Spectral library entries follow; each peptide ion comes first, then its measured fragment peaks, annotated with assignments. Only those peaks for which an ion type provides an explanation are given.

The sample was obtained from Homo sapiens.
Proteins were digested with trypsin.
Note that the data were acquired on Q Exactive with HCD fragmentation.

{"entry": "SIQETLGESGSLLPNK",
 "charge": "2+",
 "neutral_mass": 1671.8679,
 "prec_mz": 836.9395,
 "mzs": [129.102,147.113,173.128,201.124,212.102,231.097,258.109,261.154,329.180,341.145,358.208,359.156,471.290,541.253,727.879,728.433,815.462,1001.526,1114.619],
 "intensities": [4.4,3.0,27.8,7.1,7.3,3.9,14.2,7.0,6.8,7.5,100.0,5.2,7.3,5.3,7.3,5.4,15.4,27.3,6.6],
 "annotation": ["y1-H2O","y1","a2","b2","internal PN","internal ET","internal QE","y2","b3","internal QET-H2O","y3","internal QET","y4","b5-H2O","y14-H2O++","y7","y8","y10","y11"]}
Confidence in the match: 0.99